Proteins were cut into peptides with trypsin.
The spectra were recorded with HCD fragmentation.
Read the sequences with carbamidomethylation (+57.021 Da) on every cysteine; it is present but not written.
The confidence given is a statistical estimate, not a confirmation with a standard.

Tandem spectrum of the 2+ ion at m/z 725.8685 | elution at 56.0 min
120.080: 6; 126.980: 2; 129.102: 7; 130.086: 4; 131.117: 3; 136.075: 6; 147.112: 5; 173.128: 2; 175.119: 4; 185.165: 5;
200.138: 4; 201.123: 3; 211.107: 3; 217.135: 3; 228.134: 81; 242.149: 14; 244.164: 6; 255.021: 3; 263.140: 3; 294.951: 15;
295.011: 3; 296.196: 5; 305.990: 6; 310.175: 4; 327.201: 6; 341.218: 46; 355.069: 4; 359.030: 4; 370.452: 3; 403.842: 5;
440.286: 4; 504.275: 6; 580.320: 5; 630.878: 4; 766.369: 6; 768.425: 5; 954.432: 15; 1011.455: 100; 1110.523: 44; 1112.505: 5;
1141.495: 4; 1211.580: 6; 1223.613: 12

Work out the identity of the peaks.
* 175.119 = y1
* 504.275 = y4
* 766.369 = y6
* 954.432 = y8
* 1011.455 = y9
* 1110.523 = y10
* 1223.613 = y11
* 228.134 = b2
* 341.218 = b3
* 440.286 = b4
* 211.107 = b2-NH3
* 200.138 = a2
* 173.128 = int(TV-CO)
* 201.123 = int(TV)
* 327.201 = int(NLV)
* 120.080 = immonium F

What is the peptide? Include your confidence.
LNLVGGMFDTVQ(+0.98)R
Confidence: 99%

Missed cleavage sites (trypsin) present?
No.

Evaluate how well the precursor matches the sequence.
The m/z should be 725.8716 in theory, so the error is -4.2 ppm.